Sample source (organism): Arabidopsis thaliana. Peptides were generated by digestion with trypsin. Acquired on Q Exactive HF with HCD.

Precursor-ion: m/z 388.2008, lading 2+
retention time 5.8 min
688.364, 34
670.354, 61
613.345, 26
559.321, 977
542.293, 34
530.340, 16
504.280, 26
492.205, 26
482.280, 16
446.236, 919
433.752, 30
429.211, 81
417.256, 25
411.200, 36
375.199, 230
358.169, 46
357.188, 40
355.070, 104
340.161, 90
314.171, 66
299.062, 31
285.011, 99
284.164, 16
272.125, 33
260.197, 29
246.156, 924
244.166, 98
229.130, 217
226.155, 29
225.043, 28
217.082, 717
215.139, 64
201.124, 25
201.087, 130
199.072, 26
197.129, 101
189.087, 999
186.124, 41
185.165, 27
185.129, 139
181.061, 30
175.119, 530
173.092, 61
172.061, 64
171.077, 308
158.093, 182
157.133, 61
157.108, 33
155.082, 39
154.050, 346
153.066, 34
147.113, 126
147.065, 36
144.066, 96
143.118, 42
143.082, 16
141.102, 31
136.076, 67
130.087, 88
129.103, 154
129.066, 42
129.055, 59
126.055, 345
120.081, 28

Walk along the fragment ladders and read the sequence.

Precursor m/z 388.2008, charge 2+, neutral mass 774.387 Da.

y series, read from the C-terminus, starting from water plus a proton (19.018):
y1 175.119: +156.101 = R
y2 246.156: +71.037 = A
y3 375.199: +129.043 = E
y4 446.236: +71.037 = A
y5 559.321: +113.085 = L/I
y6 688.364: +129.043 = E
Taking the last y ion from MH+ leaves 87.03 = S

The matching sequence is SEIAEAR, which has a calculated mass of 774.387 Da. The masses do not tell L from I, so that choice is not read from the ladders.

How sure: very high
Fragment annotation: 189.087 a2, 559.321 y5, 246.156 y2, 446.236 y4, 217.082 b2, 175.119 y1, 375.199 y3, 229.130 y2-NH3, 158.093 y1-NH3, 185.129 int IA, 201.087 int AE, 429.211 y4-NH3, 314.171 int EIA, 157.133 int IA-CO, 173.092 int AE-CO, 670.354 y6-H2O, 358.169 y3-NH3, 357.188 y3-H2O, 688.364 y6, 542.293 y5-NH3, 157.108 y1-H2O, 272.125 int AEA, 199.072 b2-H2O